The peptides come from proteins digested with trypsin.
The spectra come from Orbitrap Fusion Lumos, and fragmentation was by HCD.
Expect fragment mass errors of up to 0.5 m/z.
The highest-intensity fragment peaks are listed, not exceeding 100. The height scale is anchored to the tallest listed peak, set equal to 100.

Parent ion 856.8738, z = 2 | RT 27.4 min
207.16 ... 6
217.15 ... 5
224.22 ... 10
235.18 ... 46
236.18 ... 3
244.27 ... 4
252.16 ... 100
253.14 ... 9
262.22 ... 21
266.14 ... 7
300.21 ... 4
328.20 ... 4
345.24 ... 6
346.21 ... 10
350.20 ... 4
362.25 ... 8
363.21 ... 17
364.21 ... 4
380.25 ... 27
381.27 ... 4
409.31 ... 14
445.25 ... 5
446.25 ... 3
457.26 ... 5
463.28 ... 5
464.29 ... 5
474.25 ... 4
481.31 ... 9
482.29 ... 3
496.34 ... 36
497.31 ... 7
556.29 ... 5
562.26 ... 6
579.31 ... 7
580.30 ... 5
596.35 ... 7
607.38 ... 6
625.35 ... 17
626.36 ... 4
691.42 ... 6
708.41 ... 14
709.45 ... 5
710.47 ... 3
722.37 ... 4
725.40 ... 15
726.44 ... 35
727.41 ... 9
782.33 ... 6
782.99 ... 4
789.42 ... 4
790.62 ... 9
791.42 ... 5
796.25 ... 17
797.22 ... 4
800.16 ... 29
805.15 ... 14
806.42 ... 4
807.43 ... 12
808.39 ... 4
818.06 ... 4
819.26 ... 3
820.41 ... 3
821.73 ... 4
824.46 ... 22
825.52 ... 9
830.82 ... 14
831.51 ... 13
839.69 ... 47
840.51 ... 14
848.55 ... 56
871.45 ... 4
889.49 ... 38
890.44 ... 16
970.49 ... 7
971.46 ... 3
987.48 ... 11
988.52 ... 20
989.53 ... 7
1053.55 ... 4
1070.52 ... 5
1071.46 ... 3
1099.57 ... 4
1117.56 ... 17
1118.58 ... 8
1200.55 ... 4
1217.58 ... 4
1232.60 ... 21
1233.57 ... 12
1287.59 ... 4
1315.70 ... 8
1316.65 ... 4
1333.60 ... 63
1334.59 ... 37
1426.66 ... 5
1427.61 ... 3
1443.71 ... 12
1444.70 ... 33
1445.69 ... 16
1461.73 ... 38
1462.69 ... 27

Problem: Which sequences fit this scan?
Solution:
1. NHQTDEVYTESFDK 0.99

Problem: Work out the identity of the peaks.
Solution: 252.16 b2, 1333.60 y11, 235.18 b2-NH3, 889.49 y7, 1461.73 y12, 1334.59 y11 isotope, 496.34 y4, 726.44 y6, 1444.70 y12-NH3, 800.16 y13++, 380.25 b3, 1462.69 y12 isotope, 824.46 b7, 262.22 y2, 1232.60 y10, 988.52 y8, 625.35 y5, 363.21 b3-NH3, 1117.56 y9, 890.44 y7 isotope, 1445.69 y12-NH3 isotope, 725.40 b6, 409.31 y3, 708.41 y6-H2O or b6-NH3, 1443.71 y12-H2O, 807.43 b7-NH3, 1233.57 y10 isotope, 987.48 b8, 224.22 a2, 481.31 b4, 727.41 y6 isotope, 825.52 b7 isotope, 1315.70 y11-H2O, 362.25 b3-H2O, 1118.58 y9 isotope, 579.31 b5-NH3, 497.31 y4 isotope, 596.35 b5, 989.53 y8 isotope, 607.38 y5-H2O, 464.29 b4-NH3, 463.28 b4-H2O, 445.25 y7++, 1070.52 b9-H2O, 1200.55 b10-NH3, 871.45 y7-H2O, 626.36 y5 isotope, 381.27 b3 isotope, 1217.58 b10, 244.27 y2-H2O, 1287.59 b11-NH3, 806.42 b7-H2O, 364.21 b3-NH3 isotope, 808.39 b7-NH3 isotope, 1099.57 y9-H2O, 482.29 b4 isotope

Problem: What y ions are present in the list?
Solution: y2, y3, y4, y5, y6, y7, y8, y9, y10, y11, y12 and y13.

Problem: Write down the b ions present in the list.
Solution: b2, b3, b4, b5, b6, b7, b8 and b10.

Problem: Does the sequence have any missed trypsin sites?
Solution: No.